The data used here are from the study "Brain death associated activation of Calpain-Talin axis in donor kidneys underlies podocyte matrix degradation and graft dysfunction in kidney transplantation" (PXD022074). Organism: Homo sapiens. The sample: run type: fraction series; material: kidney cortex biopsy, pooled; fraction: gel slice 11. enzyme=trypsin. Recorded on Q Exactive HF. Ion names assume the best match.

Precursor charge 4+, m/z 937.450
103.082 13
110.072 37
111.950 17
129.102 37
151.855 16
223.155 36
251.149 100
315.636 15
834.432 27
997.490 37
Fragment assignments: 834.432 y8, 997.490 y9, 251.149 b2, 223.155 a2, 110.072 imm H
Shortlist:
1) HLFETDVQNNKFIEYGEYKNNYYGTSIDSVR at M+3 40%
2) HLFETDVQNNKFIEYGEYKN(deam)NYYGTSIDSVR at M+2 5%